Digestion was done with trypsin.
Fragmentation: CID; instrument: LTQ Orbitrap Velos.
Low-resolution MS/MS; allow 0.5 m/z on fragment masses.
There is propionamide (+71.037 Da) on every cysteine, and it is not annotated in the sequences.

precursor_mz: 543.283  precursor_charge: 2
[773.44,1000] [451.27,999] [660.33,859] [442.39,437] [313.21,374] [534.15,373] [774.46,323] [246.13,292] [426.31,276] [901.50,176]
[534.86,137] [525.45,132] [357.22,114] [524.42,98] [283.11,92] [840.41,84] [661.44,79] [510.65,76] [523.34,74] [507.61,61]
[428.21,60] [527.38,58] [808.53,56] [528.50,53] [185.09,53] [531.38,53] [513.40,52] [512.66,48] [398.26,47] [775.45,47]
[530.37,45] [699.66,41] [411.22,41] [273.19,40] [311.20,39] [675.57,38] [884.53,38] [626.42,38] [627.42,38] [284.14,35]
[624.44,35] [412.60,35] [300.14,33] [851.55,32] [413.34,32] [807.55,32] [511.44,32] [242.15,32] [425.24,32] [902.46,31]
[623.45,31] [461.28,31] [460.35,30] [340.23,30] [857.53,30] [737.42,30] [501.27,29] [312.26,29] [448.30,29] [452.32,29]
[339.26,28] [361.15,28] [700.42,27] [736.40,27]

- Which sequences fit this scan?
  ALQLDPSDAR 99%

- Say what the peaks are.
  y2 +AR at 246.13; y3 +D at 361.15; y4 +S at 448.30; y6 +DP at 660.33; y7 +L at 773.44; y8 +Q at 901.50; y8++ at 451.27; b2 +AL at 185.09; b3 +Q at 313.21; b4 +L at 426.31; b8 at 840.41; y5-H2O at 527.38; y8-NH3 at 884.53; y8-H2O++ at 442.39; b5-H2O at 523.34; b5-NH3 at 524.42; a4 at 398.26; prec-H2O++ at 534.15; y6 13C at 661.44; y7 13C at 774.46; y8 13C at 902.46

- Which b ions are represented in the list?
  b2, b3, b4 and b8.

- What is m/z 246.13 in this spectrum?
  For m/z 246.13, the assignment is y2: the last 2 residues (AR), charge 1+.

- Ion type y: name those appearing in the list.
  y2, y3, y4, y6, y7 and y8.

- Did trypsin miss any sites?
  Missed sites: 0.